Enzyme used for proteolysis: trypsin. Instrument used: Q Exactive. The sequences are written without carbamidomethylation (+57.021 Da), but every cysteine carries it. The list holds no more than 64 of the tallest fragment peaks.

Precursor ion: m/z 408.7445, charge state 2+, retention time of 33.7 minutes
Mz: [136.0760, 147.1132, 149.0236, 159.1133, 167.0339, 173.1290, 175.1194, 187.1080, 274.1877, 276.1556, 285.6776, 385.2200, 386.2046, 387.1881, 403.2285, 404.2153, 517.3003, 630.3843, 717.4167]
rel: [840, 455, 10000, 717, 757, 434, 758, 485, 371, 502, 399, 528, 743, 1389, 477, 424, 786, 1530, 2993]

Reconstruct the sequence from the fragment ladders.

For precursor m/z 408.7445 and charge 2+: neutral mass 815.474 Da.

y series, reading in from the C-terminus, initial value water plus a proton (19.018):
y1 147.1132: +128.0954 = K
y2 276.1556: +129.0424 = E
y3 404.2153: +128.0597 = Q
y4 517.3003: +113.0850 = L/I
y5 630.3843: +113.0840 = L/I
y6 717.4167: +87.0324 = S
Beyond the last y ion, up to the whole peptide (MH+): 99.07 = V

This spectrum was matched to VSLLQEK, which has a computed mass of 815.475 Da. The mass differences alone cannot distinguish L from I.

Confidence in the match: almost certain
What each peak is: {"y1": 147.1132, "a2": 159.1133, "b2": 187.1080, "y2": 276.1556, "y3-H2O": 386.2046, "y3-NH3": 387.1881, "y3": 404.2153, "y4": 517.3003, "y5": 630.3843, "y6": 717.4167}